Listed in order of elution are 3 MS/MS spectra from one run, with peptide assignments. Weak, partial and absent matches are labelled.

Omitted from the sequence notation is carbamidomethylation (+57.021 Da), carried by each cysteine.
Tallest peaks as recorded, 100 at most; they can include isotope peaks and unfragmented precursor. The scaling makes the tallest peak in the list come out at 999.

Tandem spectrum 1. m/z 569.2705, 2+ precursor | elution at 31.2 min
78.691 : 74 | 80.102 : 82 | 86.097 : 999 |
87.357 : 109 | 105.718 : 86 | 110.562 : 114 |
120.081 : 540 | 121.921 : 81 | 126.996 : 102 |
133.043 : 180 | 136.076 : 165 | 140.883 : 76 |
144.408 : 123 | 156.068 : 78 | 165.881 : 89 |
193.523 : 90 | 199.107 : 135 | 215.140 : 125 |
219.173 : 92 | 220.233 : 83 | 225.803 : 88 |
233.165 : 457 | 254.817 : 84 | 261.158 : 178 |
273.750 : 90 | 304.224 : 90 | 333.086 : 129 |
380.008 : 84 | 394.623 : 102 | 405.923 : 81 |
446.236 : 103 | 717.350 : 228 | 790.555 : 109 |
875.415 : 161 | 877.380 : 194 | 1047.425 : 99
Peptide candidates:
1. IFCGDVGQNK (very likely)
Annotation: 86.097 Imm-L/I | 120.081 Imm-F | 133.043 Imm-C(cam) | 233.165 a2 | 261.158 b2 | 333.086 int CGD | 446.236 y4 | 717.350 y7 | 877.380 b8

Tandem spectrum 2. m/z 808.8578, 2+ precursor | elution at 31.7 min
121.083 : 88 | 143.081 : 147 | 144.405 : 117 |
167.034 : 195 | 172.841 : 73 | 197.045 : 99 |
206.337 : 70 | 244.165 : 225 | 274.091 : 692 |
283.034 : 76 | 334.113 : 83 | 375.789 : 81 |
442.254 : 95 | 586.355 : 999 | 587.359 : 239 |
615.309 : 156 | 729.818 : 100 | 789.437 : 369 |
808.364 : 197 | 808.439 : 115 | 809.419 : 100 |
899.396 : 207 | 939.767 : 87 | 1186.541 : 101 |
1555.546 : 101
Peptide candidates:
1. AAQCSSIYTEEETK (toss-up)
Annotation: 143.081 b2 | 899.396 y7 | 1186.541 y10

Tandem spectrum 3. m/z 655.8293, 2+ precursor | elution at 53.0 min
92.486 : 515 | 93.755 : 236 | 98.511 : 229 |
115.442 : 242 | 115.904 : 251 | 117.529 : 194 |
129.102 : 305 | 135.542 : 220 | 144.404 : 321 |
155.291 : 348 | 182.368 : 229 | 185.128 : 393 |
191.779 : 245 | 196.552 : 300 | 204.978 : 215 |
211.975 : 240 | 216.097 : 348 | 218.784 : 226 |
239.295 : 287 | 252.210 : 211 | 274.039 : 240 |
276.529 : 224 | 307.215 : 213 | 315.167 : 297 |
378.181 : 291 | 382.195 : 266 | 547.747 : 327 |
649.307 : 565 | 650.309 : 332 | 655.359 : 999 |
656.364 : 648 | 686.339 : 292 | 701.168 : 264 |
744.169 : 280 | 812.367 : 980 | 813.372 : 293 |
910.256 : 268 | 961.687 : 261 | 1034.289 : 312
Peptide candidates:
1. ALSQVYGTVCGR (very likely)
Annotation: 185.128 b2 | 649.307 y6 | 650.309 y6 isotope | 812.367 y7 | 813.372 y7 isotope

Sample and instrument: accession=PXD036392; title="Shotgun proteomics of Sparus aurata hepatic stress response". The sample material stems from Sparus aurata. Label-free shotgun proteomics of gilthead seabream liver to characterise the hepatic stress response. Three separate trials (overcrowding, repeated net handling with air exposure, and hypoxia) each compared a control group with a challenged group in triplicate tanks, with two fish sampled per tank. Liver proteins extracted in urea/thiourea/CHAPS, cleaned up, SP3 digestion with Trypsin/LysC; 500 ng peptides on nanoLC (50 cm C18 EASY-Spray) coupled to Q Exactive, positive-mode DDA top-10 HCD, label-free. Experimental condition: material: liver; trial: net handling; time: 45 days. Peptides were generated by digestion with trypsin. The spectra were recorded on Q Exactive.